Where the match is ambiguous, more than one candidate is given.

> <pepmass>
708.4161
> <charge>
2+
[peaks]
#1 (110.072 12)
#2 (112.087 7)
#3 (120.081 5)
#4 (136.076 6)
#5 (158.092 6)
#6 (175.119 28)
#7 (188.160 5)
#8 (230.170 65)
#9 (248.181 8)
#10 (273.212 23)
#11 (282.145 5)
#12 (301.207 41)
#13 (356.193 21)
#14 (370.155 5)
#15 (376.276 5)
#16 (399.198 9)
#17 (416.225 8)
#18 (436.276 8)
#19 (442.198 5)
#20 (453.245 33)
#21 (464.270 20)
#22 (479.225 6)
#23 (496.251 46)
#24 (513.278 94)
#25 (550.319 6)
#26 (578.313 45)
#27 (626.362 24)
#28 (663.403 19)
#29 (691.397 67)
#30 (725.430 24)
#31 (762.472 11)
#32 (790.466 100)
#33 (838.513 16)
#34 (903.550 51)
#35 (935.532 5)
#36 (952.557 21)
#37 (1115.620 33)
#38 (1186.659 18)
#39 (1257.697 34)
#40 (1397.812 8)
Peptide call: [+229.1629]-AYNLVIPPSGR (confidence 0.99)
Error: +2.9 ppm
Bonds covered: 8 of 10
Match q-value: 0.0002
Residues the ladder does not order: P8-G10
Labelled peaks: 112.087 [R-NH3 immonium] | 136.076 [Y immonium] | 158.092 [y1-NH3] | 175.119 [y1] | 230.170 [tag ion] | 273.212 [a1] | 282.145 [int(PPS)] | 301.207 [b1] | 399.198 [y4-NH3] | 416.225 [y4] | 436.276 [a2] | 464.270 [b2] | 496.251 [y5-NH3] | 513.278 [y5] | 550.319 [a3] | 578.313 [b3] | 626.362 [y6] | 663.403 [a4] | 691.397 [b4] | 725.430 [y7] | 762.472 [a5] | 790.466 [b5] | 838.513 [y8] | 903.550 [b6] | 935.532 [y9-NH3] | 952.557 [y9] | 1115.620 [y10]

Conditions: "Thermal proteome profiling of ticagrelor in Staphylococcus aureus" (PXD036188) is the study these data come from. The sample analysed here came from Staphylococcus aureus. Experimental condition: tmt mix: ticagrelor doses and temperatures (2D thermal proteome profiling). Protease for the digest: trypsin. The mass spectrometer was Q Exactive.